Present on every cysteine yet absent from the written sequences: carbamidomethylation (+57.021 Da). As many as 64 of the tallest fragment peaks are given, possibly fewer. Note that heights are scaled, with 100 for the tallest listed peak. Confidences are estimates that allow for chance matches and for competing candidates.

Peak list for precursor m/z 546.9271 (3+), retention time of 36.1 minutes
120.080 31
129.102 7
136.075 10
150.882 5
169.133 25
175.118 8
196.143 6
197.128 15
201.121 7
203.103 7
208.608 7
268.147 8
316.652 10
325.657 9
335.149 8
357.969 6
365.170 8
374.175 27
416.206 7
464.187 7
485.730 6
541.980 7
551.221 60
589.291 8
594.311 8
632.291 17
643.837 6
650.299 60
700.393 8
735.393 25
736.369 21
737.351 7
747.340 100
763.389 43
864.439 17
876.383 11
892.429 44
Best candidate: RVCFSIEPVSECR
ID confidence: 99%
Mods: only the fixed ones
Formula: C68H111N21O22S2
Matched intensity: 82%
Backbone bonds with an ion: 8 of 12
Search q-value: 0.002
Cleavage: one end was not made by the enzyme
Residues whose order the peaks leave open: R1-C3, F4-S5, P8-V9
Matched peaks: y_1 at 175.118; y_2 at 335.149; y_3 at 464.187; y_4 at 551.221; y_6 at 747.340; y_6^2+ at 374.175; y_7 at 876.383; b_3 at 416.206; b_3^2+ at 208.608; b_5 at 650.299; b_5^2+ at 325.657; b_6 at 763.389; b_7 at 892.429; y_6-H2O^2+ at 365.170; b_2-NH3^2+ at 120.080; b_5-H2O at 632.291; b_5-H2O^2+ at 316.652; a_6 at 735.393; a_7 at 864.439; internal PV-CO at 169.133; internal PV at 197.128; internal SI at 201.121

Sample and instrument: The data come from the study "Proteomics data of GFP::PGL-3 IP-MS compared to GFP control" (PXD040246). Source organism: Caenorhabditis elegans. The digestion used trypsin. Run on Orbitrap Exploris 480, fragmented with HCD.